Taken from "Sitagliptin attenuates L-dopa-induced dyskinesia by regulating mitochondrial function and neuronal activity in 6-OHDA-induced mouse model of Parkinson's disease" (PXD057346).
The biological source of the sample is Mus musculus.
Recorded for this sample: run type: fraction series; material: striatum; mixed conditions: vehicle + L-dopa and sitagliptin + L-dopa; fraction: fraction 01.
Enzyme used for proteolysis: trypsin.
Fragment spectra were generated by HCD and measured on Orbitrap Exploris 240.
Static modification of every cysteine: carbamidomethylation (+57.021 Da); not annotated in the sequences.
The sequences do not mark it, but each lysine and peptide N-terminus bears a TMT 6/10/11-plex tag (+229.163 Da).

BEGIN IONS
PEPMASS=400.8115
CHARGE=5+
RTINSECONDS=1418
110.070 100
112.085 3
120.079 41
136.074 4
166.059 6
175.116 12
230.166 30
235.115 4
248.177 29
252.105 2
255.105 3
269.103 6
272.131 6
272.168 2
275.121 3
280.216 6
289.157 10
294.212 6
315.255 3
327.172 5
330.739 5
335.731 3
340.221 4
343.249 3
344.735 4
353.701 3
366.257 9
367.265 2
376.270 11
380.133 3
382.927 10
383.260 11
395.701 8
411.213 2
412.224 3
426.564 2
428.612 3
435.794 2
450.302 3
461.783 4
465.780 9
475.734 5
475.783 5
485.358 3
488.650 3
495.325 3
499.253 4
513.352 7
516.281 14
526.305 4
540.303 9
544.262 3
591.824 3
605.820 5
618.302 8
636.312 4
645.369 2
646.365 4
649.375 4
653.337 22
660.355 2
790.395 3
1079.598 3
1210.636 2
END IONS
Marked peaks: {"175.12": "y1 +R", "289.16": "y2 +N", "516.28": "y4 +NI", "653.34": "y5 +H", "327.17": "y5^2", "790.40": "y6 +H", "395.70": "y6^2", "294.21": "b1^2 +K", "344.74": "b2^2 +T", "475.78": "b4^2 +DF", "1079.60": "b5 +E", "540.30": "b5^2", "1210.64": "b6 +M", "605.82": "b6^2", "272.13": "y2-NH3", "499.25": "y4-NH3", "636.31": "y5-NH3", "335.73": "b2-H2O^2", "252.11": "internal HN", "269.10": "internal MH", "275.12": "internal HH", "110.07": "immonium H", "112.09": "immonium R-NH3", "120.08": "immonium F", "230.17": "whole tag"}
Possible peptides:
1. KTDFEMHHNINR [99%]
Chemical formula: C81[13C]8H140N24[15N]2O24S; Theoretical neutral mass: 1999.0464 Da; Precursor mass error: -12.6 ppm; Cleavages seen: 9 of 11; Taxon: Mus musculus; Measured neutral mass: 1999.021 Da; Order not fixed by the main ion series: D3-F4, N9-I10